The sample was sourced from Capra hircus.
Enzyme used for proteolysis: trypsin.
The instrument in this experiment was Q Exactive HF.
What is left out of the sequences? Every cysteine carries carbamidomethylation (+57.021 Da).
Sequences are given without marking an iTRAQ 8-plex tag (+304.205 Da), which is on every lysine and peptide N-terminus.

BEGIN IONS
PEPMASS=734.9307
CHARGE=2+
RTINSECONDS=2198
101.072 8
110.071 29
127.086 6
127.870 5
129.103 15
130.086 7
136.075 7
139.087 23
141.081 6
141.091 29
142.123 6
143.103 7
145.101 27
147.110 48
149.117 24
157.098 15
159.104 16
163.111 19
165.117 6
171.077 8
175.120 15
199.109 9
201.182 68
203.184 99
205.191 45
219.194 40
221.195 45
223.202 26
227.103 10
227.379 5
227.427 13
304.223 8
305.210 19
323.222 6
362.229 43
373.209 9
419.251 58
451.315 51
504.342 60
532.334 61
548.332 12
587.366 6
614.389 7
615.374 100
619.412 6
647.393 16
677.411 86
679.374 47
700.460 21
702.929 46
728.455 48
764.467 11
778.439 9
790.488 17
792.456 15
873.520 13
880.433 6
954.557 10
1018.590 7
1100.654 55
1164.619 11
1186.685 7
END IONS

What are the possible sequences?
GGIM[Oxidation]LPEK
Confidence: 0.99

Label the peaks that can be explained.
451.315	y1
677.411	y3
790.488	y4
362.229	b1
419.251	b2
532.334	b3
679.374	b4
792.456	b5
615.374	b4-CH4SO
728.455	b5-CH4SO
504.342	a3
702.929	precursor-CH4SO++
305.210	cleaved tag

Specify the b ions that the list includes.
b1, b2, b3, b4 and b5.

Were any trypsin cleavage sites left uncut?
The peptide contains none.

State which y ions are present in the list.
y1, y3 and y4.